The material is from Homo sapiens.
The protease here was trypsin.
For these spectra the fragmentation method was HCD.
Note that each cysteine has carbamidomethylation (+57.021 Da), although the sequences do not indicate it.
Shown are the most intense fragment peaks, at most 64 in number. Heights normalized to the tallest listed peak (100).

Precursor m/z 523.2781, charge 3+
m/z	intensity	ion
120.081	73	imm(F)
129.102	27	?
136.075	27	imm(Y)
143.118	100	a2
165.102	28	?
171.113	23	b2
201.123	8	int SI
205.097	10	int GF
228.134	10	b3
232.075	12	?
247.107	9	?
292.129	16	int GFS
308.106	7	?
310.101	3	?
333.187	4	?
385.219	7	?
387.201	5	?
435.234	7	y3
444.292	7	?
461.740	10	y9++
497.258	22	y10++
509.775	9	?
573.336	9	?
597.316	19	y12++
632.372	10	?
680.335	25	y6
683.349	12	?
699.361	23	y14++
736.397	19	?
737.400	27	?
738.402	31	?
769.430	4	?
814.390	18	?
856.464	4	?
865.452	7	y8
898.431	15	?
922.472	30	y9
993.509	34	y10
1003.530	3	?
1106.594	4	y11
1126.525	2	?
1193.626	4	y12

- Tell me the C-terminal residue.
  R = arginine.

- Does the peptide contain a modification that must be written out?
  None to report.

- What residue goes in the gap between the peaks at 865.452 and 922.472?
  The step is 57.020; glycine (G) has residue mass 57.021 and matches it.

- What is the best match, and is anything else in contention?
  GLGFSIAGGKGSTPYR (prob. 0.99)

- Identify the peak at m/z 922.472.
  The peak at m/z 922.472 is the ion y9, which here means the last 9 residues (GGKGSTPYR), charge 1+.

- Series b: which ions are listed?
  b2 and b3.

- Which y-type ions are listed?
  y3, y6, y8, y9, y10, y11, y12 and y14.